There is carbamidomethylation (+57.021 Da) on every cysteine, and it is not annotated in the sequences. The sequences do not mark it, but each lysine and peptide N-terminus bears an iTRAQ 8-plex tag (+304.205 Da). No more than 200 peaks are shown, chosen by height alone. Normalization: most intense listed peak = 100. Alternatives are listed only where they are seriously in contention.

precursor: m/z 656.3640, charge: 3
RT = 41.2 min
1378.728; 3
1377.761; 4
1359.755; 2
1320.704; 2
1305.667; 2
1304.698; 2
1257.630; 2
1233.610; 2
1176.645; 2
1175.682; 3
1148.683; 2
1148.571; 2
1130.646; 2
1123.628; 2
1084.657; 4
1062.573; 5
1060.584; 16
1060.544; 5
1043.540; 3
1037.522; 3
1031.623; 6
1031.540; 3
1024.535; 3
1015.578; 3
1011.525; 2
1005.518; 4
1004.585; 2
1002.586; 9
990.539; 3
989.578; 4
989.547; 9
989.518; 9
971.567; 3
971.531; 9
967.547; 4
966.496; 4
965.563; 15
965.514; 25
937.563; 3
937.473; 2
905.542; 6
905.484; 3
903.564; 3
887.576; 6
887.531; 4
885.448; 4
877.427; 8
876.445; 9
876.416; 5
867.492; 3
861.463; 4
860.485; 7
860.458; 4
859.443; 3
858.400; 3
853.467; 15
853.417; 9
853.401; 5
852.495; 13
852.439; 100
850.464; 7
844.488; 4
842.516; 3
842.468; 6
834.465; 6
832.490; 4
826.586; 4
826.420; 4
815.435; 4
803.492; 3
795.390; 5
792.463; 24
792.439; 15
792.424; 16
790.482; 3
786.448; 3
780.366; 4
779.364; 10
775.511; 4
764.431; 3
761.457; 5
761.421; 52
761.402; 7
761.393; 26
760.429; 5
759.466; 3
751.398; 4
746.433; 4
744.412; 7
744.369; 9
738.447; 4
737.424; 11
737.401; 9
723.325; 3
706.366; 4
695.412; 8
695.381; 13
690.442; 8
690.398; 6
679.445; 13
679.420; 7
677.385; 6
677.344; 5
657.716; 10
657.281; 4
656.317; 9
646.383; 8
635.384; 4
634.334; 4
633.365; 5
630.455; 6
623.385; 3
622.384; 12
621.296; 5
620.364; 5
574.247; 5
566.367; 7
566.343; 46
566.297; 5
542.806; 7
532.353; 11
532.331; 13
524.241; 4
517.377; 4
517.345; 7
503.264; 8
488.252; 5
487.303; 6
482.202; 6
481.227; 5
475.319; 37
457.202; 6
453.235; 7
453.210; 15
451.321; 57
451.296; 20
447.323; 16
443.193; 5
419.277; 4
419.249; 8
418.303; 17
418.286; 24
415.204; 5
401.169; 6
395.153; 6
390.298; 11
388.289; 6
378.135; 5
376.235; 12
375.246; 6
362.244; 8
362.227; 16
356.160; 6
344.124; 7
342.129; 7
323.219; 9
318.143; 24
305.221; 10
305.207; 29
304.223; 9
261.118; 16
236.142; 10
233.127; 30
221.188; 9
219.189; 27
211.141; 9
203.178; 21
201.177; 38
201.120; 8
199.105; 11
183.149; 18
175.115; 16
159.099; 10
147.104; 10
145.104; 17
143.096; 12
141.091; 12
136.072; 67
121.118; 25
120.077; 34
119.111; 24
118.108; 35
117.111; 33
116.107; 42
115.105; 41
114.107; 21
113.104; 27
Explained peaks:
reporter	113.10
reporter	114.11
reporter	115.11
reporter	116.11
reporter	117.11
reporter	118.11
reporter	119.11
reporter	121.12
int PED	342.13
b1	362.23
a2	447.32
y1	451.32
b2	475.32
y2	566.34
b3	622.38
b3 M+1	623.39
y3-H2O	677.39
y3	695.38
b4	737.42
y4	792.44
b5	852.44
y5	905.54
b6	965.51
y6	1002.59
b7	1062.57
b8	1175.68
Peptide matches:
  GLFDDLPLPEDK: confident
PTMs: only the fixed ones | Elemental formula: C76[13C]14H143N19[15N]2O27 | Monoisotopic mass: 1966.0873 Da | Error: -8.7 ppm | Intensity explained: 32% | Bonds covered: 11 of 11 | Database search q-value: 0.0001

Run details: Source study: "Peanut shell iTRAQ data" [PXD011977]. The sample derives from Arachis hypogaea. Experimental condition: run type: fraction series; material: shell; extract: high-pH reversed-phase peptide fraction; itraq channels: mixed treatment conditions. Proteins were subjected to digestion with trypsin. Measurements were performed with TripleTOF 5600 as the instrument.